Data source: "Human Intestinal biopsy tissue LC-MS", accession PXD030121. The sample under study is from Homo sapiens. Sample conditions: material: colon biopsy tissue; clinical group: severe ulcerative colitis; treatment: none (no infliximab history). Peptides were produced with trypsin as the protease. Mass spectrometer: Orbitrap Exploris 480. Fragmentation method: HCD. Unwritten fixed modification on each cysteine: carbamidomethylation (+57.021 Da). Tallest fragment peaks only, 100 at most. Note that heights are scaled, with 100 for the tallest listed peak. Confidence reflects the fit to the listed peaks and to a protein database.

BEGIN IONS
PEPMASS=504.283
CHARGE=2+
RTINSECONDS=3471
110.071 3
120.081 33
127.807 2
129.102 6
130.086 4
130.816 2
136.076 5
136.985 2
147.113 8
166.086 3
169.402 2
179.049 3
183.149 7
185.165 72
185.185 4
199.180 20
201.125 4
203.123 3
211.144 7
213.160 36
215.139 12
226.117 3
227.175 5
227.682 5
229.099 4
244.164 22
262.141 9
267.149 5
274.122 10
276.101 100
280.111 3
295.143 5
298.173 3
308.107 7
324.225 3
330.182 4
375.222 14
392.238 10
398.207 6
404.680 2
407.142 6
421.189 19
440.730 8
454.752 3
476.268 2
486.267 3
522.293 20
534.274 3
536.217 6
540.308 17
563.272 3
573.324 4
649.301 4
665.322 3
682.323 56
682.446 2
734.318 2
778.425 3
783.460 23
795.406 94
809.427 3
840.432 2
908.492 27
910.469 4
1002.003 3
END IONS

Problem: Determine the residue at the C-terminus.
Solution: Lysine (K)

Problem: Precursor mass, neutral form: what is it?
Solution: Take the m/z, subtract 1.00728, multiply what remains by 2, and you get 1006.551 Da.

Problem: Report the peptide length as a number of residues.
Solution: 8 residues long.

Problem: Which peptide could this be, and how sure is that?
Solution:
#1 VLICFIDK [near certain]

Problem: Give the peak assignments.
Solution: immonium F (120.081); y1-18 (129.102); y1-17 (130.086); y1 (147.113); a2 (185.165); internal LI-28 (199.180); b2 (213.160); internal LI (227.175); y2 (262.141); internal IC (274.122); internal CF-28 (280.111); internal CF (308.107); y3 (375.222); y6(2+) (398.207); internal ICF (421.189); y7(2+) (454.752); y4 (522.293); internal LICF (534.274); internal CFID (536.217); y5 (682.323); y6 (795.406); y7 (908.492)

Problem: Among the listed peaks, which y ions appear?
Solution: y1, y2, y3, y4, y5, y6 and y7.

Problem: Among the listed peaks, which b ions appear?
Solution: b2.

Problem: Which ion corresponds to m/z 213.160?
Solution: m/z 213.160 corresponds to b2, i.e. the first 2 residues (VL), charge 1+.